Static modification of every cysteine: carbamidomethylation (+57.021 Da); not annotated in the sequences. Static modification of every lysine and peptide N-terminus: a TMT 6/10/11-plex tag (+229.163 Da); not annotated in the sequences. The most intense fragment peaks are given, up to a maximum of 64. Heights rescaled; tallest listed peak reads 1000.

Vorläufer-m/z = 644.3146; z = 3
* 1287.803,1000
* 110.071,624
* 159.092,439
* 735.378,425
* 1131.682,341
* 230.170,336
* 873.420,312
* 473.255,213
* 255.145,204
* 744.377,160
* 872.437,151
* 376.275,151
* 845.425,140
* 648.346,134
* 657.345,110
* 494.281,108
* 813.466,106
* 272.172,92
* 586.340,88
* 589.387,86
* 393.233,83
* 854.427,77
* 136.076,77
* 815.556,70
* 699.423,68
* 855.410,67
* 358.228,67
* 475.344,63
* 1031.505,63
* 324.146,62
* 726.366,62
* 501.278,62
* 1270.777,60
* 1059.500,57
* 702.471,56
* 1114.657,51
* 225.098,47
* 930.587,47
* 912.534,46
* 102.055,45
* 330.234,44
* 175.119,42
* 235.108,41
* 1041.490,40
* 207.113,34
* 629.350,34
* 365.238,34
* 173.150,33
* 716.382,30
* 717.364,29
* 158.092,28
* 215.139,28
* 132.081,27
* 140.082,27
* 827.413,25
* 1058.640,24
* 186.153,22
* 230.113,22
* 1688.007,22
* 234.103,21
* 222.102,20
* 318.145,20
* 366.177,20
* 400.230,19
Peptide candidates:
1. YTYSEWHSFTQPR: 99%
Mods: only the fixed ones | Calculated mass: 1929.9213 Da | Matched intensity: 60% | Bonds covered: 12 of 12 | Measured neutral mass: 1929.922 Da | Order not fixed by the main ion series: none
Fragment assignments: 175.119 (y1+), 272.172 (y2+), 400.230 (y3+), 501.278 (y4+), 648.346 (y5+), 735.378 (y6+), 872.437 (y7+), 393.233 (b1+), 494.281 (b2+), 657.345 (b3+), 744.377 (b4+), 873.420 (b5+), 1059.500 (b6+), 158.092 (y1-NH3+), 255.145 (y2-NH3+), 717.364 (y6-H2O+), 854.427 (y7-H2O+), 726.366 (b4-H2O+), 855.410 (b5-H2O+), 1041.490 (b6-H2O+), 365.238 (a1+), 629.350 (a3+), 716.382 (a4+), 845.425 (a5+), 1031.505 (a6+), 207.113 (int. SF-CO), 225.098 (int. HS), 230.113 (int. TQ), 235.108 (int. SF), 324.146 (int. WH), 102.055 (Imm-E), 110.071 (Imm-H), 136.076 (Imm-Y), 159.092 (Imm-W), 230.170 (tag ion)

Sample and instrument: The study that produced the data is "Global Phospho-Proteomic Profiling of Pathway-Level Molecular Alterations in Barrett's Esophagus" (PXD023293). Sample: Homo sapiens. Sample conditions: material: esophageal biopsy; multiplexed: Barrett's esophagus, paired adjacent normal and non-Barrett's control biopsies. Protein cleavage by trypsin. These spectra were measured on Q Exactive HF-X. Processing: isotope clusters collapsed and converted to charge 1; other peaks left as measured.